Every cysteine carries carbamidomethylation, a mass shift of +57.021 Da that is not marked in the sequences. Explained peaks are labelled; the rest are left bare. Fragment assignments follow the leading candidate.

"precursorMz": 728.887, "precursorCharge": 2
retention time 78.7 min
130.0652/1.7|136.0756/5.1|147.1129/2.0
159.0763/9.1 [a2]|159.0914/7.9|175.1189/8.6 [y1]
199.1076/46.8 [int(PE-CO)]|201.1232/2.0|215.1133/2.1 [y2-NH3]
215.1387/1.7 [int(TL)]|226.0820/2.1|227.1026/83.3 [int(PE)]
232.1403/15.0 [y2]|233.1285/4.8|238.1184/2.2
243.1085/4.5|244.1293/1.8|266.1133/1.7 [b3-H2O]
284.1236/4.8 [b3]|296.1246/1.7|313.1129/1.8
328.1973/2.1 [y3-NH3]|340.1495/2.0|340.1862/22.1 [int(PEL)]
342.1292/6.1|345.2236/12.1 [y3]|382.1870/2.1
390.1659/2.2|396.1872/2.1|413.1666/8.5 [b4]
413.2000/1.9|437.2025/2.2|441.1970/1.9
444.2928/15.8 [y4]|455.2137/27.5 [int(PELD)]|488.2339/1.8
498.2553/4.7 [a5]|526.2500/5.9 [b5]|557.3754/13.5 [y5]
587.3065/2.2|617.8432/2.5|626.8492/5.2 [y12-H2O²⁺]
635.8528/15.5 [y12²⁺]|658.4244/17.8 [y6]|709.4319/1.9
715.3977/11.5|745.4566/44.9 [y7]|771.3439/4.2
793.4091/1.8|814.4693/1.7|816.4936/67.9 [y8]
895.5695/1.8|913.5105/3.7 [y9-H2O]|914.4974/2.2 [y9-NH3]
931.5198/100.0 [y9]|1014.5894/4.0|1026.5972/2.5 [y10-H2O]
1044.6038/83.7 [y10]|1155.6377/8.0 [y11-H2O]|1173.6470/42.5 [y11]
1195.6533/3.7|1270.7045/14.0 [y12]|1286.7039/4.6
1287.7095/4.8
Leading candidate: DAPELDASTLVIGR
Match probability: 99%
Could also be: none
Modifications: none; Monoisotopic mass: 1455.7569 Da; Bond coverage: 12 of 13; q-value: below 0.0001; From protein: Peptidyl-prolyl cis-trans isomerase B (KK1_001861, A0A151SLL2); Residues: 264-277; Protein's organism: Cajanus cajan; Neutral mass: 1455.759 Da

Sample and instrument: The sample under study is from Cajanus cajan. Sample details: material: leaf. For digestion, trypsin was used. Spectra were acquired on Q Exactive HF.